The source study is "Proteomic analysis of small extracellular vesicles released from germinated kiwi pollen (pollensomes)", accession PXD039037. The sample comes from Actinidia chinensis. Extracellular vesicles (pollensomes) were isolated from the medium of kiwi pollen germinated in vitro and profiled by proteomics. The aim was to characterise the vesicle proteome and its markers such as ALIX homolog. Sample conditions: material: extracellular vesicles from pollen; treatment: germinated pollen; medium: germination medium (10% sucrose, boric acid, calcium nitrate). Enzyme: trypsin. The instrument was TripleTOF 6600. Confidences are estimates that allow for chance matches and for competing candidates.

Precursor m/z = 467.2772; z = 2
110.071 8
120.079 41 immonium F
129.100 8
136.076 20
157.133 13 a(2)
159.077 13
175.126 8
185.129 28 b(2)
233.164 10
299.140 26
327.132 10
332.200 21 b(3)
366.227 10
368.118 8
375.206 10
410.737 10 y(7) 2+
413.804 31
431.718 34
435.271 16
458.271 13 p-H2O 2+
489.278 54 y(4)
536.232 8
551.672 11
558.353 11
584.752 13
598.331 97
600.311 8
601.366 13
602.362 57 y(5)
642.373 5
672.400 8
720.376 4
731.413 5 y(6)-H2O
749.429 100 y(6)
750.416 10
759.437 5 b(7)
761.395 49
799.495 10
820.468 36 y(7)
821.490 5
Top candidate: LAFLTNVR, 0.98
Modifications: none
Calculated monoisotopic mass: 932.5444 Da
Share of listed intensity explained: 45%
Bonds covered: 5 of 7
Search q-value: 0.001
From protein: Transport and Golgi organization like (CEY00_Acc10871, A0A2R6R728)
Position in protein: 63-70
Protein's organism: Actinidia chinensis
Precursor neutral mass: 932.540 Da
Residues whose order the peaks leave open: T5-V7